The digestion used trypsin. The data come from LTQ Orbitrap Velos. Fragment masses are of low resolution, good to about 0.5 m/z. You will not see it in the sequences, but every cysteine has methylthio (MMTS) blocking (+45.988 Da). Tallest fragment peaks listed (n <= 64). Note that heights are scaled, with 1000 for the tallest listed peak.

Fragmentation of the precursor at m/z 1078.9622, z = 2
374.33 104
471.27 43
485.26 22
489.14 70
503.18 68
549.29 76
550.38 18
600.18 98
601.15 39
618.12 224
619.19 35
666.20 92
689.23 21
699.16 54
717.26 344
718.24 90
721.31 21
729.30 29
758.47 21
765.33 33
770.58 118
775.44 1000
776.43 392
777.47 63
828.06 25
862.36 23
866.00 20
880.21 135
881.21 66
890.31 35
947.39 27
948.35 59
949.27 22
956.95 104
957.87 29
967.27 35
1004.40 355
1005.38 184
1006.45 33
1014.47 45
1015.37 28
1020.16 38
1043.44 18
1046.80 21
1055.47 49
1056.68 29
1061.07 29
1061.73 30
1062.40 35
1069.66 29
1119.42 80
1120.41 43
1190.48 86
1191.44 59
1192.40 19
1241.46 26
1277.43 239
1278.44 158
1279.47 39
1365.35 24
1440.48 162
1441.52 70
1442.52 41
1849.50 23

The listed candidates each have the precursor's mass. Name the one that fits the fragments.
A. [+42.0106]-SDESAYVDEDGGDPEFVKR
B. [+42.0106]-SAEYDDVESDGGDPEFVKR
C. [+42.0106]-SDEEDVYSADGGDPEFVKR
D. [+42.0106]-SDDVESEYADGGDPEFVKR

The answer is [+42.0106]-SDEEDVYSADGGDPEFVKR, option C.

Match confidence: 0.99
Assignments: y6 at 775.44, y6 M+1 at 776.43, y9 at 1004.40, b6 at 717.26, y12 at 1277.43, b5 at 618.12, y9 M+1 at 1005.38, y13 at 1440.48, y12 M+1 at 1278.44, b7 at 880.21, y14++ at 770.58, y17++ at 956.95, b3 at 374.33, b5-H2O at 600.18, b6 M+1 at 718.24, y11 at 1190.48, y10 at 1119.42, y4 at 549.29, y13 M+1 at 1441.52, b4 at 503.18, b7 M+1 at 881.21, y11 M+1 at 1191.44, b6-H2O at 699.16, y18++ at 1014.47, y10 M+1 at 1120.41, b5-H2O M+1 at 601.15, b9-H2O at 1020.16, b5 M+1 at 619.19, y7 at 890.31, b8 at 967.27, y8 at 947.39, y15++ at 828.06, b7-H2O at 862.36, b4-H2O at 485.26, y6-NH3 at 758.47, a6 at 689.23, y4 M+1 at 550.38